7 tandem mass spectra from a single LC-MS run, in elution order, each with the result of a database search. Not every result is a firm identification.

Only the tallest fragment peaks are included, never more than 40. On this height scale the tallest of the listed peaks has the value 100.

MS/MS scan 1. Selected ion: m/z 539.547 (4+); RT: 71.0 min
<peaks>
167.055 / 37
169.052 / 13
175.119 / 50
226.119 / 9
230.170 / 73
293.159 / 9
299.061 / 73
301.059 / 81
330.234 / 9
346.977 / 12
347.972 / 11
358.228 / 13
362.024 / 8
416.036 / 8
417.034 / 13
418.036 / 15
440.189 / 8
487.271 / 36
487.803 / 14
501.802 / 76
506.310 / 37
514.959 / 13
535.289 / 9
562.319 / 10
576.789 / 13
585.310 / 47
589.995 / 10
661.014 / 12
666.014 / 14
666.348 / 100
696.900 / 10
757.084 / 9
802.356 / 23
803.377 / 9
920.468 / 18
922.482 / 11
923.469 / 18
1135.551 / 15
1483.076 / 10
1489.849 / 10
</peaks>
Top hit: [+229.1629]-QEASK[+229.1629]PPRGC[+57.0215]PQANR selected as M+1 [strong, 90%]
Source protein: Mitotic interactor and substrate of PLK1 (MISP, Q8IVT2)
Protein's organism: Homo sapiens
Peak identities: y1 175.12; y5 585.31; y5(2+) 293.16; y7 802.36; y10(2+) 576.79; b1 358.23; b2 487.27; b5(2+) 501.80; y10-NH3 1135.55; b9-NH3(2+) 696.90; a1 330.23; cleaved tag 230.17

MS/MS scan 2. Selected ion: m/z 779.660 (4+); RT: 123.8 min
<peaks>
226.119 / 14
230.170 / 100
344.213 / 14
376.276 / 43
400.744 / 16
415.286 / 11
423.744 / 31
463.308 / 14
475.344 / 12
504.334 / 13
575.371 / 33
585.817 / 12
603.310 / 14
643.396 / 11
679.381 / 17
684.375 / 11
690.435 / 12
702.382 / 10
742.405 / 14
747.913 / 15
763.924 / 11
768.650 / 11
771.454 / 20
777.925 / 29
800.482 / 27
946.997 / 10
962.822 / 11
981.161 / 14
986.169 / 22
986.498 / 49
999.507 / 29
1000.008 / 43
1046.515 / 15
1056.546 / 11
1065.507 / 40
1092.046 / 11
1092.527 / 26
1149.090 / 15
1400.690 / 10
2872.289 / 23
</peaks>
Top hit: [+229.1629]-NVC[+57.0215]VQTDRETFLK[+229.1629]PC[+57.0215]ESESK[+229.1629] selected as M+1 [strong, 90%]
Source protein: Formin-1 (FMN1, Q68DA7)
Protein's organism: Homo sapiens
Peak identities: y1 376.28; y2 463.31; y4 679.38; y7 1065.51; b1 344.21; b3 603.31; b4 702.38; b7 1046.52; b4-H2O 684.38; a2 415.29; cleaved tag 230.17

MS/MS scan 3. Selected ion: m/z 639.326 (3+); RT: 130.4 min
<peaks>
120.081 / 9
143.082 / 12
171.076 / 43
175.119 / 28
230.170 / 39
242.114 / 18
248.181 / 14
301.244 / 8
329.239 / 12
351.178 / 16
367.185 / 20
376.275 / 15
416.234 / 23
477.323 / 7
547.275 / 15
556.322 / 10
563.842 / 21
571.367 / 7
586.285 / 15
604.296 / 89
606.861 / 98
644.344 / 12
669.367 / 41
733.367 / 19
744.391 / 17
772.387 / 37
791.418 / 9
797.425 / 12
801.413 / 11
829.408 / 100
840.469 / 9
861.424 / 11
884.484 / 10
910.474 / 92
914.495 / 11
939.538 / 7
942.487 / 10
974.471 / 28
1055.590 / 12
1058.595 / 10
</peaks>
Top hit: [+229.1629]-GEMGPAGIP[+15.9949]GAP[+15.9949]GLM[+15.9949]GAR [moderate, 75%]
Peak identities: y1 175.12; y7 733.37; y7(2+) 367.19; y9 861.42; y10 974.47; b2 416.23; b3 547.28; b4 604.30; b6 772.39; b7 829.41; b8 942.49; y6-CH4SO 556.32; y7-CH4SO 669.37; y9-CH4SO 797.43; y10-CH4SO 910.47; b4-H2O 586.29; a6 744.39; a7 801.41; a8 914.50; internal P[+15.9949]G-CO 143.08; internal P[+15.9949]G 171.08; internal P[+15.9949]GA 242.11; cleaved tag 230.17

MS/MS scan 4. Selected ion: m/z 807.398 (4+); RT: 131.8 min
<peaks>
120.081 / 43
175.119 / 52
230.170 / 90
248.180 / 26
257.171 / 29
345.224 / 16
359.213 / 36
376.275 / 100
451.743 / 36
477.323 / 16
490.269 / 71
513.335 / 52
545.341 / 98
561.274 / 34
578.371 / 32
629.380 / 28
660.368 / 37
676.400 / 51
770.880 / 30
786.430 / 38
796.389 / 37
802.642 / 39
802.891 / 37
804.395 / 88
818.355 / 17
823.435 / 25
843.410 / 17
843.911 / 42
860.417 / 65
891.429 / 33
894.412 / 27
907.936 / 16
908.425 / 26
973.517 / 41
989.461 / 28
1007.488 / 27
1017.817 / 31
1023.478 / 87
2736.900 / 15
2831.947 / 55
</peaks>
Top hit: [+229.1629]-ETQTDSISRYETSSTSAGDRYDSLLGR selected as M+2 [strong, 90%]
Source protein: Protein phosphatase 1 regulatory subunit 12A (PPP1R12A, O14974)
Protein's organism: Homo sapiens
Peak identities: y1 175.12; y3 345.22; y5 545.34; y6 660.37; y7 823.44; y8(2+) 490.27; y16(2+) 843.41; y18(2+) 989.46; b1 359.21; b5 804.40; b6 891.43; b14(2+) 907.94; precursor-NH3(4+) 802.64; cleaved tag 230.17; precursor-NH3(4+) isotope 802.89; y16(2+) isotope 843.91

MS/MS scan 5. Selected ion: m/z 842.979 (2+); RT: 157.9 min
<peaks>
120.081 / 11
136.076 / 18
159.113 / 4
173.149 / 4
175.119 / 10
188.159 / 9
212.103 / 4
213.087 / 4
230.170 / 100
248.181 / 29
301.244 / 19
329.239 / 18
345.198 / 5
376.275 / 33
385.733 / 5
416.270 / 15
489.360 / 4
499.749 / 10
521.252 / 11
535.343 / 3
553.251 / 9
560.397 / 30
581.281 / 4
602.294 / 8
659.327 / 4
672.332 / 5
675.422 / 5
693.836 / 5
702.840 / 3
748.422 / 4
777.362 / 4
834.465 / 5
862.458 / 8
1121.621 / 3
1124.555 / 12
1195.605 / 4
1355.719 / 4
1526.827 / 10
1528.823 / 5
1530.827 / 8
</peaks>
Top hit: [+229.1629]-VSFGQNFDALK[+229.1629] selected as M+1 [very strong, 99%]
Source protein: Collagen alpha-5(VI) chain (COL6A5, A8TX70)
Protein's organism: Homo sapiens
Peak identities: y1 376.28; y2 489.36; y3 560.40; y4 675.42; y8 1121.62; y10 1355.72; b1 329.24; b2 416.27; b5 748.42; b6 862.46; b8 1124.56; b9 1195.61; a1 301.24; a3 535.34; a6 834.47; imm F 120.08; cleaved tag 230.17

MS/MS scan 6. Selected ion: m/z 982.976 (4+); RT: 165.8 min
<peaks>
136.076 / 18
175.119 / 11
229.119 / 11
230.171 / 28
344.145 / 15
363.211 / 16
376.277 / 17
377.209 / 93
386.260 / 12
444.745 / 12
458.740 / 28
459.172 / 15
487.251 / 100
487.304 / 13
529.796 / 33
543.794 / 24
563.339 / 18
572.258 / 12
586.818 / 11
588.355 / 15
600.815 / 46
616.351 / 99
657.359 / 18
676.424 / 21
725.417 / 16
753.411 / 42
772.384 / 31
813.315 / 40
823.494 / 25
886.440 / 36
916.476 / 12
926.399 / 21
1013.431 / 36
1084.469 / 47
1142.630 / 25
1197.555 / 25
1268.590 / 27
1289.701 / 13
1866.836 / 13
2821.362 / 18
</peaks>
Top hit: [+229.1629]-GVTEHYGINIDDIDLISANM[+15.9949]ENALASIGGFC[+57.0215]C[+57.0215]GR selected as M+1 [moderate, 80%]; else [+229.1629]-GVTEHYGINIDDIDLISANM[+15.9949]EN[+0.9840]ALASIGGFC[+57.0215]C[+57.0215]GR [very weak, 5%]
Deamidation and a 13C precursor both add about 1 Da.
Source protein: Serine palmitoyltransferase 1 (SPTLC1, O15269)
Protein's organism: Homo sapiens
Peak identities (top candidate): y1 175.12; y7 813.32; y8 926.40; y9 1013.43; y10 1084.47; y11 1197.56; y12 1268.59; b2 386.26; b3 487.30; b4 616.35; b5 753.41; b5(2+) 377.21; b6 916.48; b6(2+) 458.74; b7(2+) 487.25; b8(2+) 543.79; b9(2+) 600.82; b10(2+) 657.36; b12(2+) 772.38; b14(2+) 886.44; y18-CH4SO 1866.84; a4 588.36; a5 725.42; internal ID 229.12; internal IDD 344.15; internal DDID 459.17; imm Y 136.08; cleaved tag 230.17

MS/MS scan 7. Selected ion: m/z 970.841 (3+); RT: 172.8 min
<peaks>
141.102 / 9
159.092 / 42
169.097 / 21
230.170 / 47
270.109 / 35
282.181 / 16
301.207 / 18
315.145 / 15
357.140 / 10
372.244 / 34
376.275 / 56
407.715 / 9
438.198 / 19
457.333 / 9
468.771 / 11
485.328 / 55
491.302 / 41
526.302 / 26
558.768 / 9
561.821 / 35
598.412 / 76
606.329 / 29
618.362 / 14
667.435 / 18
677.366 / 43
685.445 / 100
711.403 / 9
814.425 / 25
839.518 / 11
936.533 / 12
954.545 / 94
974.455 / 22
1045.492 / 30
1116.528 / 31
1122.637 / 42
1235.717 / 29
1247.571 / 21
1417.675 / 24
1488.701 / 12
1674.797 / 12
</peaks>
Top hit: [+229.1629]-AALLSPGDPAIWAGLMAAC[+57.0215]HADDK[+229.1629] selected as M+1 [very strong, 99%]
Source protein: Superkiller complex protein 3 (SKIC3, Q6PGP7)
Protein's organism: Homo sapiens
Peak identities: y1 376.28; y2 491.30; y3 606.33; y4 677.37; y5 814.43; y5(2+) 407.72; y6 974.46; y7 1045.49; y8 1116.53; y8(2+) 558.77; y9 1247.57; y11 1417.68; y12 1488.70; y13 1674.80; b1 301.21; b2 372.24; b3 485.33; b4 598.41; b5 685.45; b7 839.52; b8 954.55; b10 1122.64; b11 1235.72; b5-H2O 667.44; b8-H2O 936.53; a3 457.33; internal PA-CO 141.10; internal PA 169.10; internal PGD 270.11; internal PAI 282.18; internal WAG 315.15; internal SPGD 357.14; internal PGDPA 438.20; imm W 159.09; cleaved tag 230.17

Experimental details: The specimen is from Homo sapiens. Sample details: material: lung tissue; clinical group: never-smoker lung adenocarcinoma without EGFR or ALK alteration; extract: tryptic peptides, high-pH reversed-phase fraction, global proteome; fraction: 15. The digestion used trypsin. For these measurements the instrument was Q Exactive and fragmentation was done by HCD.